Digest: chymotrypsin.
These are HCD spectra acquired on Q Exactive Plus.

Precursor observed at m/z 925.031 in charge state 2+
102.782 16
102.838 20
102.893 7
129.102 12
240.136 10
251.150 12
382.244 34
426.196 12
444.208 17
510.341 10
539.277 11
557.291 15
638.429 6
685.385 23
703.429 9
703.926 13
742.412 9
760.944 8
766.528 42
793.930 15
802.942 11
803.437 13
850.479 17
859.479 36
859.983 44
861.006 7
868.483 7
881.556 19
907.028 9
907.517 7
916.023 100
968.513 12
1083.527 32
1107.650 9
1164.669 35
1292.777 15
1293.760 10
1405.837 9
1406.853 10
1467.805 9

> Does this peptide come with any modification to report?
No, none.

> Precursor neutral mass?
1848.047 Da, which is the difference m/z − 1.00728 multiplied by 2.

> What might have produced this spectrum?
EKADIKGPEDKKKHLL 99%

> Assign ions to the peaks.
- 240.136: b2-H2O
- 251.150: int. HL
- 382.244: y3
- 426.196: b4-H2O
- 444.208: b4
- 510.341: y4
- 539.277: b5-H2O
- 557.291: b5
- 638.429: y5
- 685.385: b6
- 703.429: y12^2
- 703.926: y12^2 iso1
- 742.412: b7
- 760.944: y13^2
- 766.528: y6
- 793.930: b14-H2O^2
- 802.942: b14^2
- 803.437: b14^2 iso1
- 850.479: b15-H2O^2
- 859.479: b15^2
- 859.983: b15^2 iso1
- 881.556: y7
- 916.023: p-H2O^2
- 968.513: b9
- 1083.527: b10
- 1107.650: y9
- 1164.669: y10
- 1292.777: y11
- 1405.837: y12
- 1467.805: b13

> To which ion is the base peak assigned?
For m/z 916.023, the assignment is p-H2O^2: the whole peptide after loss of water.

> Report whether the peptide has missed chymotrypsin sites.
1 altogether: after L15.